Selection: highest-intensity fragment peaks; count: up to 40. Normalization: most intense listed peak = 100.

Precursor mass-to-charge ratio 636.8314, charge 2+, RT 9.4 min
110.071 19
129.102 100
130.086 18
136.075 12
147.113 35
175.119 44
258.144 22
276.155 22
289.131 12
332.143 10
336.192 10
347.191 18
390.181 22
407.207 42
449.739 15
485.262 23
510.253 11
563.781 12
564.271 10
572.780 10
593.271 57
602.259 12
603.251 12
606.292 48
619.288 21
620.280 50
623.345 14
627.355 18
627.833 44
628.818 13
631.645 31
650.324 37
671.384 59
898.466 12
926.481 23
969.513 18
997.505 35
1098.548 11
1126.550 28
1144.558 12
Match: RYSKDLYAEK
Confidence in the match: firm
Modifications: none
Molecular formula: C57H89N15O18
Calculated mass: 1271.6510 Da
Intensity explained: 51%
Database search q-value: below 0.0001
From protein: PpiC-type peptidyl-prolyl cis-trans isomerase (Amuc_0289, B2UMS5)
Position in protein: 284-293
Precursor neutral mass: 1271.648 Da
Labelled peaks:
110.071 19 unknown
129.102 100 y(1)-18
130.086 18 y(1)-17
136.075 12 imm. Y
147.113 35 y(1)
175.119 44 unknown
258.144 22 y(2)-18
276.155 22 y(2)
289.131 12 unknown
332.143 10 unknown
336.192 10 unknown
347.191 18 y(3)
390.181 22 b(3)-17
407.207 42 b(3)
449.739 15 unknown
485.262 23 unknown
510.253 11 y(4)
563.781 12 b(9)^2+
564.271 10 unknown
572.780 10 unknown
593.271 57 unknown
602.259 12 unknown
603.251 12 unknown
606.292 48 unknown
619.288 21 unknown
620.280 50 unknown
623.345 14 y(5)
627.355 18 unknown
627.833 44 parent-18^2+
628.818 13 unknown
631.645 31 unknown
650.324 37 b(5)
671.384 59 unknown
898.466 12 unknown
926.481 23 b(7)
969.513 18 a(8)
997.505 35 b(8)
1098.548 11 y(9)-18
1126.550 28 b(9)
1144.558 12 unknown

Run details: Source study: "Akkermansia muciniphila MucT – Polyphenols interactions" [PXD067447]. Organism: Akkermansia muciniphila ATCC BAA-835. Sample details: strain: MucT (ATCC BAA-835); material: cells; medium: basal medium; treatment: vehicle control; time: 21 h. The enzyme used for digestion was trypsin. The peptide ions were fragmented by HCD; the mass spectrometer was Orbitrap Exploris 480.